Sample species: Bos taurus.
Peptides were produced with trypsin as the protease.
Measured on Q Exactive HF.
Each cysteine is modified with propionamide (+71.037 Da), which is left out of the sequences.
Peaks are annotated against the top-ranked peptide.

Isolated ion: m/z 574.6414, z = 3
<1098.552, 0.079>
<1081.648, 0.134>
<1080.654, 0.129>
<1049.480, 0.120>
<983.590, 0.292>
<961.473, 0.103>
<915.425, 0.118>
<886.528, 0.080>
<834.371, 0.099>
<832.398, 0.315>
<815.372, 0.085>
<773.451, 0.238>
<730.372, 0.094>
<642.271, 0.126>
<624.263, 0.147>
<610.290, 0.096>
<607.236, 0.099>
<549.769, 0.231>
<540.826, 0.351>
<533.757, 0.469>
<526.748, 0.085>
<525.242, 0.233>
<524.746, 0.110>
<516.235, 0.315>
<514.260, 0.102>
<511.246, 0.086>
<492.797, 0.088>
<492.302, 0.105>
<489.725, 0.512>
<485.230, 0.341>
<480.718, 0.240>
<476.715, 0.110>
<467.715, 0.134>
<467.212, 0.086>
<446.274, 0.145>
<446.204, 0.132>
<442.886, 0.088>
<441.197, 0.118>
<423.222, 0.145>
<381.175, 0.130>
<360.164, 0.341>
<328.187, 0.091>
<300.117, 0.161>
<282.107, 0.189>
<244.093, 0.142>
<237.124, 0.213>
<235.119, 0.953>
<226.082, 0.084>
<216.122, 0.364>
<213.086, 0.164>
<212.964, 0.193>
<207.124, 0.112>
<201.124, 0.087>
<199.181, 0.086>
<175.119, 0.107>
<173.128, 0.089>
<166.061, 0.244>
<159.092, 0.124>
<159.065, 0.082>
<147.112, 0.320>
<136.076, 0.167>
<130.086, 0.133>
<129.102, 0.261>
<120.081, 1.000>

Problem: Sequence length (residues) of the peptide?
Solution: The peptide has 15 residues.

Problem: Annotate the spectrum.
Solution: 147.112: y1 | 446.274: y3 | 773.451: y6 | 886.528: y7 | 983.590: y8 | 492.302: y8²⁺ | 1080.654: y9 | 540.826: y9²⁺ | 244.093: b2 | 642.271: b6 | 129.102: y1-H2O | 130.086: y1-NH3 | 226.082: b2-H2O | 624.263: b6-H2O | 159.092: immonium W | 1081.648: y9+i

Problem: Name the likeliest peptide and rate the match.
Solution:
- ENPDSVPPIDVLWIK (confident, 99%)